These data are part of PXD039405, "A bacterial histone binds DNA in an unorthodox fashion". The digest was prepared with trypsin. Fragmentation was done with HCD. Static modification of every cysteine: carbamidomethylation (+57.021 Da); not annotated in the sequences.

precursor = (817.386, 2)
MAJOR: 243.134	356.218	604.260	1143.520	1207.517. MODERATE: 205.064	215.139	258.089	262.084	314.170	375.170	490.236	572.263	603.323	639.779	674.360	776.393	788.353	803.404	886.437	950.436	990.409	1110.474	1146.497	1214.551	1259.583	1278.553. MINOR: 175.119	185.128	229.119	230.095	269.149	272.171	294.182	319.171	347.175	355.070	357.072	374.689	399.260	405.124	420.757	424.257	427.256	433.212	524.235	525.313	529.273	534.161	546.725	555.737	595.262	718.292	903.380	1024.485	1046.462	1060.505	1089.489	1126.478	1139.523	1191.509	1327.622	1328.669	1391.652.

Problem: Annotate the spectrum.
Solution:
- 175.119: y1 +R
- 319.171: y3 +SG
- 433.212: y4 +N
- 490.236: y5 +G
- 603.323: y6 +L
- 674.360: y7 +A
- 803.404: y8 +E
- 950.436: y9 +M[+15.9949]
- 1110.474: y10 +C
- 555.737: y10++
- 1207.517: y11 +P
- 604.260: y11++
- 1278.553: y12 +A
- 639.779: y12++
- 1391.652: y13 +L
- 243.134: b2 +IE
- 356.218: b3 +L
- 427.256: b4 +A
- 886.437: y9-CH4SO
- 1046.462: y10-CH4SO
- 546.725: y10-H2O++
- 1143.520: y11-CH4SO
- 572.263: y11-CH4SO++
- 595.262: y11-H2O++
- 1214.551: y12-CH4SO
- 215.139: a2
- 399.260: a4
- 185.128: internal-LA
- 230.095: internal-PC-CO
- 258.089: internal-PC
- 314.170: internal-ELA
- 405.124: internal-PCM[+15.9949]
- 718.292: internal-PCM[+15.9949]EAL

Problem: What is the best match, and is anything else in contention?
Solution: IELAPCM[+15.9949]EALGNSGR
Chance of being right: 0.99